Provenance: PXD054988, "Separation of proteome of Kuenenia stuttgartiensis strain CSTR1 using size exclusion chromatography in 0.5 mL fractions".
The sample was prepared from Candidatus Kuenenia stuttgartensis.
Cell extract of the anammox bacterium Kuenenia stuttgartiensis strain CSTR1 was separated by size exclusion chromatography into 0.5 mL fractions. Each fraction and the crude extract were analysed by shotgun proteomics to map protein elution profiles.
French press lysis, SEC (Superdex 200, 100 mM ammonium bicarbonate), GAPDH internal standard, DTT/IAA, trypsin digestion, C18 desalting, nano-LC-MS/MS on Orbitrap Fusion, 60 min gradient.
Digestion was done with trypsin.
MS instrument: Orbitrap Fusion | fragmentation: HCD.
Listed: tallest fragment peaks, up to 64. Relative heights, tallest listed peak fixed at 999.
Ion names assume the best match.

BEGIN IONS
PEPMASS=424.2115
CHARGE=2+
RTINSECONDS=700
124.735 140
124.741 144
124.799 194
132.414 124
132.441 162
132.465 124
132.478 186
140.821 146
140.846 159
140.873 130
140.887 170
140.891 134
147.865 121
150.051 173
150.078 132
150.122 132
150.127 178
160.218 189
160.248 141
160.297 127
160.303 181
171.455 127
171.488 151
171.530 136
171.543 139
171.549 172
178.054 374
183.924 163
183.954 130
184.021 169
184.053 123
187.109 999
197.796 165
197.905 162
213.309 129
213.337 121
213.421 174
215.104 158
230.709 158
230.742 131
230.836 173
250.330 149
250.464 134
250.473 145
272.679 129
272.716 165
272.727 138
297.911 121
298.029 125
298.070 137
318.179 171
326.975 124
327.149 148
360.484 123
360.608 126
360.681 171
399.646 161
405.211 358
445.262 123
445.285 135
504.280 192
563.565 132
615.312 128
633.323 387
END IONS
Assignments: 318.179 = y4; 405.211 = y5 +S; 504.280 = y6 +V; 633.323 = y7 +E; 215.104 = b2 +DV; 615.312 = y7-H2O; 187.109 = a2
Leading candidate: DVEVSGGGK, probability 0.99
PTMs: none
Monoisotopic mass: 846.4083 Da
Precursor mass error: +0.2 ppm
Bonds covered: 4 of 8
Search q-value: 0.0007
From protein: Putative dTDP-glucose 4,6-dehydratase (spcE, Q1Q652)
Organism: Kuenenia stuttgartiensis
Observed mass: 846.408 Da